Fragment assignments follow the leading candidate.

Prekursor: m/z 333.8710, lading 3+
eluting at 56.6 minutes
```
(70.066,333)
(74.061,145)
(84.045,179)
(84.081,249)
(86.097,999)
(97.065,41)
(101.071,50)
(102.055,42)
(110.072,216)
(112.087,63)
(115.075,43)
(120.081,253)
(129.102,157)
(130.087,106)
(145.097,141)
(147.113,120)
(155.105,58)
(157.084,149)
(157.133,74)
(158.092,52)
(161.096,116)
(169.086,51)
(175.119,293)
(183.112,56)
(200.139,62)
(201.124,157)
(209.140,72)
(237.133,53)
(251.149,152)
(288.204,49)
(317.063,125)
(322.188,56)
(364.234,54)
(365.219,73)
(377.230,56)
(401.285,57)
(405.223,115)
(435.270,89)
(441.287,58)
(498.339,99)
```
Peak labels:
147.113 y1 +K
74.061 y1^2
365.219 y3 +FA
183.112 y3^2
129.102 y1-H2O
130.087 y1-NH3
200.139 y2-H2O
201.124 y2-NH3
145.097 a2
209.140 HV-CO internal
237.133 HV internal
251.149 LH internal
364.234 LLH internal
435.270 ALLH internal
84.081 Imm-K-NH3
86.097 Imm-L/I
110.072 Imm-H
120.081 Imm-F
Proposed sequence: TALLHVFAK (prob. 80%); anything else (prob. 20%)
Measured neutral mass: 998.591 Da

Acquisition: Sample from Homo sapiens. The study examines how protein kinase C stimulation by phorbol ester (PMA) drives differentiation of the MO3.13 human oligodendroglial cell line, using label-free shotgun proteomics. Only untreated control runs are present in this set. The sample: strain: MO3.13 oligodendroglial cell line; material: cells; treatment: untreated control; medium: DMEM high glucose with 10% FBS. The enzyme used for digestion was trypsin. Instrument: Q Exactive; fragmentation: HCD.